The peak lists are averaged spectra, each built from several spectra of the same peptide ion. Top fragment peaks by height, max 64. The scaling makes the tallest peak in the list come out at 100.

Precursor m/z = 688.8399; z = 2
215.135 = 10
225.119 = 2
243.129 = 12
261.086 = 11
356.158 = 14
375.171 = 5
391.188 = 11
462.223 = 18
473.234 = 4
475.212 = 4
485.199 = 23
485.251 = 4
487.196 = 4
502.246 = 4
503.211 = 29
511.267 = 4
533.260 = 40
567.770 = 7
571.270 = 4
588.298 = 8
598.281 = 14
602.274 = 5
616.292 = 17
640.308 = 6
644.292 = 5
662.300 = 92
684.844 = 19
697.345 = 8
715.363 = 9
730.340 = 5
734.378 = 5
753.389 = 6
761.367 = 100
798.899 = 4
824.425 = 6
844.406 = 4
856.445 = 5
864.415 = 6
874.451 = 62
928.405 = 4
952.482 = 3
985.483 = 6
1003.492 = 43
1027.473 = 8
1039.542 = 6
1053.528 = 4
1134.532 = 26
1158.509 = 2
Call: ELMELVEAASER
ID confidence: 0.99
Modified residues: none | Molecular formula: C57H97N15O22S | Share of listed intensity explained: 84% | Residues whose order the peaks leave open: E1-L2, S10-R12
Peak annotations: 391.19 (y3), 462.22 (y4), 533.26 (y5), 662.30 (y6), 761.37 (y7), 874.45 (y8), 1003.49 (y9), 502.25 (y9 2+), 1134.53 (y10), 567.77 (y10 2+), 243.13 (b2), 503.21 (b4), 616.29 (b5), 715.36 (b6), 844.41 (b7), 644.29 (y6-H2O), 856.45 (y8-H2O), 985.48 (y9-H2O), 225.12 (b2-H2O), 356.16 (b3-H2O), 485.20 (b4-H2O), 598.28 (b5-H2O), 697.35 (b6-H2O), 215.14 (a2), 475.21 (a4), 588.30 (a5), 261.09 (internal-ME), 473.23 (internal-MELV)

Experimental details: Species of origin: Zea mays. Fragmentation was done with CID.